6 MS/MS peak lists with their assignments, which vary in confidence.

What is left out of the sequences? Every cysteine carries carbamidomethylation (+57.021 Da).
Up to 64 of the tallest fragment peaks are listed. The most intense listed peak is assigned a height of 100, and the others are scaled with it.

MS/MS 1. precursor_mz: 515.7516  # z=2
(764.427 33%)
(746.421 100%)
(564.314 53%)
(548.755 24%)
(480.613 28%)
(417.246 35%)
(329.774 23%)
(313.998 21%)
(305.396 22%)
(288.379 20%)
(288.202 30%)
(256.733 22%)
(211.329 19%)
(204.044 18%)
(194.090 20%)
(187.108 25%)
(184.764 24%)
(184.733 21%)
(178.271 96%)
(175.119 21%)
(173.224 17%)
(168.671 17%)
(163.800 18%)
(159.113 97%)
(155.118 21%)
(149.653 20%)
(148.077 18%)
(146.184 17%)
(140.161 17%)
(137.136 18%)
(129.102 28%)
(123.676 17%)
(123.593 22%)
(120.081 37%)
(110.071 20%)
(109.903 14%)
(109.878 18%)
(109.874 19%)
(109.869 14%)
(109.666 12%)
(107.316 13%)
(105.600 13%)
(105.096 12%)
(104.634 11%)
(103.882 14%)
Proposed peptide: SVS(+79.97)LFEIR 0.90; or S(+79.97)VSLFEIR 0.10
The peaks do not settle the modification site.
Modifications: phosphorylation on S3; Backbone bonds with an ion: 5 of 7
Fragment ions under the best match:
120.081  imm F
159.113  a2
175.119  y1
187.108  b2
288.202  y2
417.246  y3
564.314  y4
746.421  y6-H3PO4

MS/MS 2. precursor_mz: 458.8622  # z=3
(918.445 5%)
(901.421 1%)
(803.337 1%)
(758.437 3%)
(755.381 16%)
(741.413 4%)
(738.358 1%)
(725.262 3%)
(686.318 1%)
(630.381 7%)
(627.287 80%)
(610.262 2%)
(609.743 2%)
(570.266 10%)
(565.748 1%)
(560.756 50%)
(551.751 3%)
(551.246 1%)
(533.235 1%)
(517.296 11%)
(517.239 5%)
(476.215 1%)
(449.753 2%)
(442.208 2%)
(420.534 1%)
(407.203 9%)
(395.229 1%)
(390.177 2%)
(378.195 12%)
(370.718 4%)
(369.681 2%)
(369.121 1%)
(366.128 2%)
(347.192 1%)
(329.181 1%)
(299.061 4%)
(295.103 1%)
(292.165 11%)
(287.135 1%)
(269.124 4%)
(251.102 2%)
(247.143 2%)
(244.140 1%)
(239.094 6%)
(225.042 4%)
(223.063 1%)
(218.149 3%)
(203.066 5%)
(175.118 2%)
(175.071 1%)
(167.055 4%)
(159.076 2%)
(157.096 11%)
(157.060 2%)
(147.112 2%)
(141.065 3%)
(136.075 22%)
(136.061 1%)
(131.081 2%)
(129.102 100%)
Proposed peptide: GVSDYKGYYS(+79.97)R 0.99
Modifications: phosphorylation on S10; Backbone bonds with an ion: 3 of 10
Fragment ions:
129.102  a2
136.075  imm Y
157.096  b2
175.071  internal-SD-CO
175.118  y1
203.066  internal-SD
244.140  y2-H3PO4
292.165  internal-YK
366.128  internal-SDY
378.195  y6-H3PO4^2+
407.203  y3-H3PO4
560.756  y9-H3PO4^2+
570.266  y4-H3PO4
609.743  y9^2+
627.287  y5-H3PO4
725.262  y5
755.381  y6-H3PO4
918.445  y7-H3PO4

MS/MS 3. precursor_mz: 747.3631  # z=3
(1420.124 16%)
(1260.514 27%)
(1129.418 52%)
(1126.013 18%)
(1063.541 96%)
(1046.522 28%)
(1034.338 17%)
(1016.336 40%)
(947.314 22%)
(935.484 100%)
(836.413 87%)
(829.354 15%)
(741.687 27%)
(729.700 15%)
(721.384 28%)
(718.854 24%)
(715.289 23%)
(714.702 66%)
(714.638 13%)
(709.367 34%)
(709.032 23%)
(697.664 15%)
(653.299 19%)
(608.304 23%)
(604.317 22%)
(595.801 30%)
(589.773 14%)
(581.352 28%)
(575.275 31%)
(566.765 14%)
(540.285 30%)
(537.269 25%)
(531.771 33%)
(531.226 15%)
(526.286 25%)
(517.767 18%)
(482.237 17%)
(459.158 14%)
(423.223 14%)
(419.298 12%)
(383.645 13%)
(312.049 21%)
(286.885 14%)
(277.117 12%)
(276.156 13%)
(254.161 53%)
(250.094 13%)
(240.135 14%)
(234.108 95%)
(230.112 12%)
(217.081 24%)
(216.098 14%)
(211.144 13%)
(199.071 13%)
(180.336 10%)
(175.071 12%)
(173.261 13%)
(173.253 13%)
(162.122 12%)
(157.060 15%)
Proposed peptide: RPAQKS(+79.97)SENVQVDLANFEK 0.55; or RPAQKSS(+79.97)ENVQVDLANFEK 0.40
The peaks do not settle the modification site.
Fragment ions under the best match:
199.071  internal-SE-H2O
217.081  internal-SE
254.161  b2
276.156  y2
277.117  internal-FE
423.223  y3
531.226  b9-NH3^2+
537.269  y4
540.285  b10-H3PO4^2+
581.352  b5
604.317  b11-H3PO4^2+
608.304  y5
653.299  b11^2+
714.702  prec-H3PO4^3+
721.384  y6
741.687  prec-NH3^3+
836.413  y7
935.484  y8
1046.522  y9-NH3
1063.541  y9

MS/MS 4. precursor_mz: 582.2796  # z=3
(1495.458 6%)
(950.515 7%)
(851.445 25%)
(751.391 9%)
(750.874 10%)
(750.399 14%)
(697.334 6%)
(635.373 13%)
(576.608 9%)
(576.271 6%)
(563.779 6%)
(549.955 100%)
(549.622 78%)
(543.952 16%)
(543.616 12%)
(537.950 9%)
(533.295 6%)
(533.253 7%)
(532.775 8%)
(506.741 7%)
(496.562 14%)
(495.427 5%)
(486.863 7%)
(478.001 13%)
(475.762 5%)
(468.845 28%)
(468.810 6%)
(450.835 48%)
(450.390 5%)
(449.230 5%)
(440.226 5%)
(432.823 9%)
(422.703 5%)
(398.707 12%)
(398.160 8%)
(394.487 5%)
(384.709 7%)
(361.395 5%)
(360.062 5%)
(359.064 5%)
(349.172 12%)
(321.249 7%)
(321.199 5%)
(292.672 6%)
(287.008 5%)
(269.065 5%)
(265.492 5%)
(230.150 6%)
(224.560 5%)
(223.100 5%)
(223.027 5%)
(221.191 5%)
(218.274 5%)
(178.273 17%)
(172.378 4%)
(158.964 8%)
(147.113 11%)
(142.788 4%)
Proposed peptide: unidentified

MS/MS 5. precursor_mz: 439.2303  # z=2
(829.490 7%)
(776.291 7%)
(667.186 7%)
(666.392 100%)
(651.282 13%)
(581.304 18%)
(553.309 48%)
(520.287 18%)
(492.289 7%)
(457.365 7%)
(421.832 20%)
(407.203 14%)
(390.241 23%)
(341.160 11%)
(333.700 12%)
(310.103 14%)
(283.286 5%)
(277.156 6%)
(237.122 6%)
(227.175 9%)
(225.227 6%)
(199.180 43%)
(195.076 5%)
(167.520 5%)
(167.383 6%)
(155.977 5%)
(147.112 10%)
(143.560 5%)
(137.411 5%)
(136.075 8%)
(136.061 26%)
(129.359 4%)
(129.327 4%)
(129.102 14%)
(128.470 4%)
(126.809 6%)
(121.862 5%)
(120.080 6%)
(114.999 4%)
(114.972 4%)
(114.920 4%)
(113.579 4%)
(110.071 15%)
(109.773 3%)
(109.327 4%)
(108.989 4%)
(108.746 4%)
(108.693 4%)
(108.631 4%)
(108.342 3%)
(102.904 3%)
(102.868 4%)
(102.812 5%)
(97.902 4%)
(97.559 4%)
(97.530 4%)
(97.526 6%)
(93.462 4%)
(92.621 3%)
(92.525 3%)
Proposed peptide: LLS(+79.97)SHLK 0.65; or LLSS(+79.97)HLK 0.35
The peaks do not settle the modification site.
Fragment ions under the best match:
110.071  imm H
129.102  y1-H2O
147.112  y1
199.180  a2
227.175  b2
277.156  y5-H3PO4^2+
333.700  y6-H3PO4^2+
390.241  prec-H3PO4^2+
520.287  b5-H3PO4
553.309  y5-H3PO4
651.282  y5
666.392  y6-H3PO4

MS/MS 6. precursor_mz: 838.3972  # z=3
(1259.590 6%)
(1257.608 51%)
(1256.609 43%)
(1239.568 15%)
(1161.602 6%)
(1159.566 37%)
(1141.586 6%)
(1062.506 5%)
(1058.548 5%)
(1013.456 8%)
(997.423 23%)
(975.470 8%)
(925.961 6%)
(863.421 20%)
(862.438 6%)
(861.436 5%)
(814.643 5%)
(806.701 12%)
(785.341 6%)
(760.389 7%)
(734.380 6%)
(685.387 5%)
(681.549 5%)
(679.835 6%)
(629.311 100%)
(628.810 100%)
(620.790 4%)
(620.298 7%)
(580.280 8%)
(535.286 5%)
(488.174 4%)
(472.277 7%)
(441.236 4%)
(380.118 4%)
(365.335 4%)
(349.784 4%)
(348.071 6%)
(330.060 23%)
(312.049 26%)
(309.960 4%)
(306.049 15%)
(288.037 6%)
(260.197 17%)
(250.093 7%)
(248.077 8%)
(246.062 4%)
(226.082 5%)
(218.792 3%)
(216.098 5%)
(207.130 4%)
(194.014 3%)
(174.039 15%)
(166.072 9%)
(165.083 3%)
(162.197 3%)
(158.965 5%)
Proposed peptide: no peptide assigned

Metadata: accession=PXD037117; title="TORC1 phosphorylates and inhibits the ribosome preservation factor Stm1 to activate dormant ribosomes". Species in the dataset: Saccharomyces cerevisiae and Homo sapiens. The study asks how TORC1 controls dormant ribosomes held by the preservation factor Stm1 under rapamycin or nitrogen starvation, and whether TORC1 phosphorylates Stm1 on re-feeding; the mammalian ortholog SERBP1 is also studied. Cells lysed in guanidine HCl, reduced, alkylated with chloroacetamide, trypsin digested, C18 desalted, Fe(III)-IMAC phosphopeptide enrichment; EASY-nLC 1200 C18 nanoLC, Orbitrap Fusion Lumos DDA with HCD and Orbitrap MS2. Spectra were acquired on Orbitrap Fusion Lumos.